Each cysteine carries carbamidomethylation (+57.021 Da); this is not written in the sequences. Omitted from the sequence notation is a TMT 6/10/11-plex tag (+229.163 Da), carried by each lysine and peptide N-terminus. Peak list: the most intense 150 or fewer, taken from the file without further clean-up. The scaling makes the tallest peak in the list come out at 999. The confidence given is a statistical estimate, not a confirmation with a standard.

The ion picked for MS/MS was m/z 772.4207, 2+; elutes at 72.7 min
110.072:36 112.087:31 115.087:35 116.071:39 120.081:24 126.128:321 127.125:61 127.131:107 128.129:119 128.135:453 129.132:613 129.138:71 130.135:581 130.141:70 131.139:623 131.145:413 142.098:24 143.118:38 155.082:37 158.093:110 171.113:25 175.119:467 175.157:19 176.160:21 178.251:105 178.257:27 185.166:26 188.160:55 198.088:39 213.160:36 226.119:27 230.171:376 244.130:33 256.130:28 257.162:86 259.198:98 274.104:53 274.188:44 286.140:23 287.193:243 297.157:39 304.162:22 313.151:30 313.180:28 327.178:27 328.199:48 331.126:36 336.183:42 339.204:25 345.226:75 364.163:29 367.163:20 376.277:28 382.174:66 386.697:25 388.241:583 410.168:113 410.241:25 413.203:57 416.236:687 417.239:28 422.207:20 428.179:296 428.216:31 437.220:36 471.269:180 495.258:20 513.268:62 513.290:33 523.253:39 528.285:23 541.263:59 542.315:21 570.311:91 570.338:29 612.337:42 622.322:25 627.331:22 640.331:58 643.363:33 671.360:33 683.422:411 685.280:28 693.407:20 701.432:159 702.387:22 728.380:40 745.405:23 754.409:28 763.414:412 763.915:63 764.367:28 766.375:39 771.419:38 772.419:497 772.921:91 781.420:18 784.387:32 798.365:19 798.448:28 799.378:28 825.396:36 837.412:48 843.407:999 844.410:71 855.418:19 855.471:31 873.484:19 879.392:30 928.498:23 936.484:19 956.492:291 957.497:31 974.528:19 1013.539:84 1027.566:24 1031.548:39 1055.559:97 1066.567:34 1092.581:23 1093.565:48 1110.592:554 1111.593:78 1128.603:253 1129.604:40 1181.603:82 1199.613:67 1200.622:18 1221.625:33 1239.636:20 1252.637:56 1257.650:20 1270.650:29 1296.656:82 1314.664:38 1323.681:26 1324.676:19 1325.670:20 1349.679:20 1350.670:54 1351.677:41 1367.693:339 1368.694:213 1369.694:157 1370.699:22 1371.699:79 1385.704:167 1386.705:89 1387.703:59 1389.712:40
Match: no confident match

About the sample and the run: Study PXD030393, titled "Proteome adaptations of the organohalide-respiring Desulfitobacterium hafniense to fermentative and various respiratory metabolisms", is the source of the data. Biological source: Desulfitobacterium hafniense DCB-2. Sample conditions: strain: DCB-2; material: cells; extract: OFF-Gel peptide fraction; fraction: 01. Proteins were proteolysed with trypsin. The fragmentation method was HCD, and the measurements were made on Orbitrap Fusion Lumos.